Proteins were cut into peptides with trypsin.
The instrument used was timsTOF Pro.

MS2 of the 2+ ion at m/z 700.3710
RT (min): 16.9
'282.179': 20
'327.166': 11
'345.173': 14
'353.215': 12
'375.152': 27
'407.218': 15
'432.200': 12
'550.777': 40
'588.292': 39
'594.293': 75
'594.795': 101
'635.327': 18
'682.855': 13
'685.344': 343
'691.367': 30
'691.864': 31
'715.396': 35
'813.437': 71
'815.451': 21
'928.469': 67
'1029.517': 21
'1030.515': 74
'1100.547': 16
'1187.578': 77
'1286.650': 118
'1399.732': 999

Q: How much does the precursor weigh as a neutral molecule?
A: 1398.727 Da, from (m/z − 1.00728) × 2.

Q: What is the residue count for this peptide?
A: 13 residues long.

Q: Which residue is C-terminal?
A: Arginine, symbol R.

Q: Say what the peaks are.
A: 432.20 (y3) | 588.29 (y5) | 685.34 (y6) | 813.44 (y7) | 407.22 (y7++) | 928.47 (y8) | 1029.52 (y9) | 1100.55 (y10) | 550.78 (y10++) | 1187.58 (y11) | 594.29 (y11++) | 1286.65 (y12) | 715.40 (b7) | 282.18 (b3-H2O) | 353.22 (b4-H2O) | 691.37 (precursor-H2O++) | 691.86 (precursor-NH3++) | 1399.73 (precursor) | 327.17 (int(TDK-H2O)) | 345.17 (int(TDK)) | 375.15 (int(SATD)) | 594.80 (y11++ M+1)

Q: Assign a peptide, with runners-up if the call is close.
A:
- IVSATDKPGVC[Carbamidomethyl]PR	near certain

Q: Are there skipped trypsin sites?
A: None.

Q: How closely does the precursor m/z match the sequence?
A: Referenced to the computed m/z of 700.3717, the error is -1.1 ppm.

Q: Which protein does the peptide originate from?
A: WAP domain-containing protein (LOC106572146, A0ABM3CZS3, Salmo salar), residues 23 to 35; the same sequence is also encoded elsewhere (other genes: 11).

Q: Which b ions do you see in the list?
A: b7.